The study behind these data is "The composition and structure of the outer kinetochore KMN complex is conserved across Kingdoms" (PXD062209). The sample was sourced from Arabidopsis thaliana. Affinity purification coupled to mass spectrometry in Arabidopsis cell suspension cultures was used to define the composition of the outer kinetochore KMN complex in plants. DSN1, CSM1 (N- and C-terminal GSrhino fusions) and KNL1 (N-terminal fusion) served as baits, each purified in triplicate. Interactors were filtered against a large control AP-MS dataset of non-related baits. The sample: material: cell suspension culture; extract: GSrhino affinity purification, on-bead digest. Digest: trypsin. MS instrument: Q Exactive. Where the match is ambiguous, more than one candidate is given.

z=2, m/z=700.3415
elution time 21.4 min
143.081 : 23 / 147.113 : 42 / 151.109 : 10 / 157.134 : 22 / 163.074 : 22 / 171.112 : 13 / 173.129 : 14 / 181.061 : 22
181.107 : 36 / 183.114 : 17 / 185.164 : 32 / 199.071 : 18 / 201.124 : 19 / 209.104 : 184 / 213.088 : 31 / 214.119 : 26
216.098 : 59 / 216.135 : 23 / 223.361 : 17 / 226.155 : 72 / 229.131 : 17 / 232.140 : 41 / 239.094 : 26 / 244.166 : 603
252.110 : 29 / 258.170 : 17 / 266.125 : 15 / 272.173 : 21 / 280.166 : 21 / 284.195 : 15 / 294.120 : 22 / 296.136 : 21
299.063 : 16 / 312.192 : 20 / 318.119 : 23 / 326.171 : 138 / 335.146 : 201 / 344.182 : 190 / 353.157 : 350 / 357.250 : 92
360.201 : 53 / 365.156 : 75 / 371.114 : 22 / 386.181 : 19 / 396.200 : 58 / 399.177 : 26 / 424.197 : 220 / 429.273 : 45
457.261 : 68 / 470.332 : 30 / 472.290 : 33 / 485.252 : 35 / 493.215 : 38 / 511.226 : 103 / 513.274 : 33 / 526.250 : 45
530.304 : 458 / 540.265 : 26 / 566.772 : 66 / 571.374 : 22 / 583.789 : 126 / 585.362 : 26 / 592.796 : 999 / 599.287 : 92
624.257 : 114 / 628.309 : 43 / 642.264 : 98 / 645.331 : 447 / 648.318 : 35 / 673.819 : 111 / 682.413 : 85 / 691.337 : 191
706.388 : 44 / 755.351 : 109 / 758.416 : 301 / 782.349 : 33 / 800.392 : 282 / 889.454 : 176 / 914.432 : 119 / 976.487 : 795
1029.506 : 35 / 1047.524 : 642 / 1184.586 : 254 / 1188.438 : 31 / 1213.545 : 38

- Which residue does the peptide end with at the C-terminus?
  Residue: arginine (R).

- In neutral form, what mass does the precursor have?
  1398.668 Da, from (m/z − 1.00728) × 2.

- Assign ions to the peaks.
  171.112 = GL internal | 181.107 = HA-CO internal | 199.071 = b2-NH3 | 209.104 = HA internal | 216.098 = b2 | 232.140 = y2 | 266.125 = QH internal | 296.136 = HAS internal | 335.146 = b3-H2O | 353.157 = b3 | 360.201 = y3 | 396.200 = a4 | 424.197 = b4 | 493.215 = b5-H2O | 511.226 = b5 | 513.274 = y5-NH3 | 530.304 = y5 | 583.789 = y11-H2O 2+ | 592.796 = y11 2+ | 624.257 = b6-H2O | 628.309 = y6-NH3 | 642.264 = b6 | 645.331 = y6 | 648.318 = y12-NH3 2+ | 691.337 = prec-H2O 2+ | 755.351 = b7 | 758.416 = y7 | 889.454 = y8 | 976.487 = y9 | 1029.506 = y10-H2O | 1047.524 = y10 | 1184.586 = y11

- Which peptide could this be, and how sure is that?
  SQHASMIN[Deamidated]GLQGR
Probability: 0.99

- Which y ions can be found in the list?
  y2, y3, y5, y6, y7, y8, y9, y10 and y11.

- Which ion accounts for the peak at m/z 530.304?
  The peak at m/z 530.304 is the ion y5, which here means the last 5 residues (GLQGR), charge 1+.